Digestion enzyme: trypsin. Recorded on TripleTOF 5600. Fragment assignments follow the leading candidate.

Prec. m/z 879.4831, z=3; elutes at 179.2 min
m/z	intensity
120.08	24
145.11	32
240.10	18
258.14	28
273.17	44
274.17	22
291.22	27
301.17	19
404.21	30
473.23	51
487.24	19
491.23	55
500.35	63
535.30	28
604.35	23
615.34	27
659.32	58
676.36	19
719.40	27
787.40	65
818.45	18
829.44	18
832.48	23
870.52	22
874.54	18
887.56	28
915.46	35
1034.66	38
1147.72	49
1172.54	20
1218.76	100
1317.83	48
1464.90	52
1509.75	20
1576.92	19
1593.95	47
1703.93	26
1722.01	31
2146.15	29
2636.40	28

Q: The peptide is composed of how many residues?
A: It has 20 residues.

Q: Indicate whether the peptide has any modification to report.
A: Yes, the peptide carries an iTRAQ 4-plex tag on the N-terminus and an iTRAQ 4-plex tag on K15.

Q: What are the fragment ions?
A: y4 (500.35), y6 (887.56), y7 (1034.66), y8 (1147.72), y9 (1218.76), y10 (1317.83), y11 (1464.90), y12 (1593.95), y13 (1722.01), b1 (273.17), b2 (404.21), b3 (491.23), b5 (659.32), b6 (787.40), b7 (915.46), b9 (1172.54), y12-NH3 (1576.92), b3-H2O (473.23), int(FK(+144.10)D) (535.30), imm(F) (120.08), cleaved tag (145.11)

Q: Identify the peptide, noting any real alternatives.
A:
* (+144.10)-QMSPAQQQEFVALFK(+144.10)DLLVR | 0.99

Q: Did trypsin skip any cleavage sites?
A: After K15; 1 in total.

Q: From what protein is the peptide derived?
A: ABC transporter substrate-binding protein (DN052_07395, A0A2W1K7W3), residues 83 to 102.